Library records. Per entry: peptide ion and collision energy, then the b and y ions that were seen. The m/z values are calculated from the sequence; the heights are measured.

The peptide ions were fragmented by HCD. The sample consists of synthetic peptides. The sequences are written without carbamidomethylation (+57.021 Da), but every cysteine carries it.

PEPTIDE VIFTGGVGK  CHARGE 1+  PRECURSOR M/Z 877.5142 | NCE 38
665.362: I = 28 y(7)
575.319: I = 8 b(6)
518.297: I = 52 b(5)
461.276: I = 5 b(4)
417.246: I = 57 y(5)
360.228: I = 47 b(3)
303.203: I = 35 y(3)
213.160: I = 95 b(2)
204.134: I = 100 y(2)
147.113: I = 18 y(1)

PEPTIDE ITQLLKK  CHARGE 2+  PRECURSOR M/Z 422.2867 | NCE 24
730.482: I = 100 y(6)
697.461: I = 1 b(6)
629.434: I = 77 y(5)
569.366: I = 6 b(5)
501.376: I = 22 y(4)
456.282: I = 14 b(4)
388.292: I = 13 y(3)
365.745: I = 45 y(6)++
343.198: I = 12 b(3)
315.221: I = 9 y(5)++
275.208: I = 11 y(2)
215.139: I = 39 b(2)
147.113: I = 18 y(1)

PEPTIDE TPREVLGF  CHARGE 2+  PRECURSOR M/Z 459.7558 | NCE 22
817.457: I = 2 y(7)
753.425: I = 52 b(7)
720.404: I = 3 y(6)
696.404: I = 100 b(6)
583.320: I = 32 b(5)
484.251: I = 2 b(4)
409.232: I = 8 y(7)++
377.216: I = 7 b(7)++
355.209: I = 1 b(3)
348.706: I = 6 b(6)++
336.192: I = 11 y(3)
292.164: I = 3 b(5)++
223.108: I = 91 y(2)
166.086: I = 46 y(1)

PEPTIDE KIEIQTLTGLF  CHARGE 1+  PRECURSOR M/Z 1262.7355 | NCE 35
1097.656: I = 60 b(10)
984.572: I = 54 b(9)
927.551: I = 58 b(8)
892.514: I = 8 y(8)
826.503: I = 100 b(7)
779.430: I = 14 y(7)
713.419: I = 81 b(6)
651.371: I = 12 y(6)
612.372: I = 83 b(5)
550.324: I = 18 y(5)
484.313: I = 86 b(4)
371.229: I = 60 b(3)
336.192: I = 13 y(3)
279.170: I = 10 y(2)
242.186: I = 23 b(2)
166.086: I = 6 y(1)

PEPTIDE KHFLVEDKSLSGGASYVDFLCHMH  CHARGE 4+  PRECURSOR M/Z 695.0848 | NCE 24
967.486: I = 20 b(18)++
959.386: I = 40 y(7)
883.746: I = 40 y(23)+++
860.439: I = 40 b(16)++
838.059: I = 40 y(22)+++
778.907: I = 20 b(15)++
697.291: I = 20 y(5)
599.335: I = 20 b(10)++
584.207: I = 40 y(4)
156.077: I = 100 y(1)

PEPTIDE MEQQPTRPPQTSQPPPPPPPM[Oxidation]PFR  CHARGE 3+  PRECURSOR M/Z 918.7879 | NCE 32
1606.764: I = 2 b(14)
1509.711: I = 86 b(13)
1381.653: I = 11 b(12)
1294.621: I = 2 b(11)
1247.637: I = 5 y(22)++
1245.645: I = 23 y(11)
1193.573: I = 5 b(10)
1148.592: I = 36 y(10)
1119.578: I = 13 y(20)++
1065.515: I = 2 b(9)
1051.539: I = 52 y(9)
968.462: I = 3 b(8)
954.487: I = 30 y(8)
949.465: I = 2 b(17)++
942.477: I = 4 y(17)++
900.939: I = 2 b(16)++
871.409: I = 33 b(7)
857.434: I = 27 y(7)
852.412: I = 8 b(15)++
803.886: I = 12 b(14)++
760.381: I = 11 y(6)
755.359: I = 15 b(13)++
691.330: I = 4 b(12)++
663.328: I = 5 y(5)
647.814: I = 3 b(11)++
623.326: I = 100 y(11)++
614.260: I = 2 b(5)
574.800: I = 74 y(10)++
533.261: I = 2 b(9)++
526.273: I = 99 y(9)++
517.208: I = 13 b(4)
477.747: I = 64 y(8)++
429.221: I = 39 y(7)++
419.240: I = 2 y(3)
389.149: I = 17 b(3)
380.694: I = 10 y(6)++
332.168: I = 2 y(5)++
261.090: I = 10 b(2)
175.119: I = 4 y(1)

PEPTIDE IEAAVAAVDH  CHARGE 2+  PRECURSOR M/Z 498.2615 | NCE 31
882.432: I = 18 y(9)
753.389: I = 72 y(8)
682.352: I = 23 y(7)
611.315: I = 29 y(6)
512.246: I = 52 y(5)
484.277: I = 3 b(5)
441.209: I = 26 y(4)
385.208: I = 14 b(4)
370.172: I = 22 y(3)
314.171: I = 37 b(3)
306.161: I = 4 y(6)++
271.104: I = 45 y(2)
243.134: I = 100 b(2)
156.077: I = 29 y(1)

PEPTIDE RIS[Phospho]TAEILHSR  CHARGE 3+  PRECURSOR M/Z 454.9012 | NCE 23
964.486: I = 9 b(8)
851.402: I = 49 b(7)
754.421: I = 19 y(6)
738.318: I = 79 b(6)
625.378: I = 25 y(5)
609.276: I = 19 b(5)
603.798: I = 3 y(10)++
551.276: I = 6 b(9)++
547.255: I = 5 y(9)++
538.238: I = 9 b(4)
512.294: I = 74 y(4)
463.756: I = 10 y(8)++
426.205: I = 5 b(7)++
413.233: I = 4 y(7)++
399.210: I = 100 y(3)
377.714: I = 13 y(6)++
369.663: I = 7 b(6)++
313.193: I = 32 y(5)++
305.141: I = 3 b(5)++
270.192: I = 6 b(2)
262.151: I = 19 y(2)
256.651: I = 29 y(4)++
200.109: I = 29 y(3)++
175.119: I = 6 y(1)

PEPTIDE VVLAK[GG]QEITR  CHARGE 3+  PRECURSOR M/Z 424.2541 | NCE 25
959.527: I = 14 y(7)
888.490: I = 17 y(6)
646.352: I = 35 y(5)
586.343: I = 18 y(9)++
536.809: I = 100 y(8)++
518.293: I = 23 y(4)
480.267: I = 45 y(7)++
444.749: I = 37 y(6)++
389.251: I = 16 y(3)
383.265: I = 1 b(4)
312.228: I = 3 b(3)
276.167: I = 14 y(2)
199.144: I = 32 b(2)
175.119: I = 7 y(1)

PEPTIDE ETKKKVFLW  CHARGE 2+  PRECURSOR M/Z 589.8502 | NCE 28
948.603: I = 13 y(7)
861.519: I = 13 b(7)
820.508: I = 26 y(6)
714.451: I = 16 b(6)
692.413: I = 8 y(5)
525.329: I = 39 y(8)++
487.805: I = 55 b(8)++
474.805: I = 32 y(7)++
318.181: I = 55 y(2)
231.098: I = 8 b(2)
205.097: I = 100 y(1)

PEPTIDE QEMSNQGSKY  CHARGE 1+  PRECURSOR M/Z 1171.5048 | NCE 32
1043.446: I = 23 y(9)
990.431: I = 34 b(9)
914.404: I = 76 y(8)
862.336: I = 25 b(8)
783.363: I = 100 y(7)
718.282: I = 24 b(6)
696.331: I = 67 y(6)
590.224: I = 36 b(5)
582.288: I = 41 y(5)
476.181: I = 30 b(4)
454.230: I = 73 y(4)
397.208: I = 17 y(3)
389.149: I = 52 b(3)
310.176: I = 47 y(2)
258.108: I = 56 b(2)